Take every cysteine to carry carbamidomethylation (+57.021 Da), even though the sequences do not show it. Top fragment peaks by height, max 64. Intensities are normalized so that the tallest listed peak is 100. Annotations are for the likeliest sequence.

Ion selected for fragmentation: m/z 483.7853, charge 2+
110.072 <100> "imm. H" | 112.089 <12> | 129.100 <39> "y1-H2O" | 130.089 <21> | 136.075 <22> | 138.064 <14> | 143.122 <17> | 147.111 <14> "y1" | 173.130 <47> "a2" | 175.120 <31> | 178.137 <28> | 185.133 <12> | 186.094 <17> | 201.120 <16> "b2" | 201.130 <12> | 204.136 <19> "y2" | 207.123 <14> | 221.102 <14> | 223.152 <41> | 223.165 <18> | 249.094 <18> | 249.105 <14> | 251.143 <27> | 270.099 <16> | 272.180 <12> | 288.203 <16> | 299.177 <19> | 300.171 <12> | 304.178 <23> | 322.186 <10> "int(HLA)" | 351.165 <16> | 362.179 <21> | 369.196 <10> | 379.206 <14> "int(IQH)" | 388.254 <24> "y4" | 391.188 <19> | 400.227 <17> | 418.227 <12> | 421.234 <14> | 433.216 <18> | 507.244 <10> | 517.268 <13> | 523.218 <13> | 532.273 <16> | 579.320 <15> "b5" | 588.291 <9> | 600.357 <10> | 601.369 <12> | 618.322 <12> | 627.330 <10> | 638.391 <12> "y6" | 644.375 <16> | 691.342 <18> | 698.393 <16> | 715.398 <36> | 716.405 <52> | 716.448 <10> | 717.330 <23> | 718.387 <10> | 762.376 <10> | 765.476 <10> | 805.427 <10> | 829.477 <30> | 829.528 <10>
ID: SIQHLALGK, probability 75%
Neutral mass: 965.556 Da

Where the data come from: Source organism: Mus musculus. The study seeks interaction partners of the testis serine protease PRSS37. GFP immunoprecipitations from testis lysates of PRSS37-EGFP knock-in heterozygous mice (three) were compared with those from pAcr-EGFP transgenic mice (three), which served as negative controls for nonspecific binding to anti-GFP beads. Sample conditions: material: testis; genotype: PRSS37-EGFP knock-in heterozygous; extract: anti-GFP immunoprecipitation. Enzymatic digestion was performed using trypsin. MS used: TripleTOF 5600.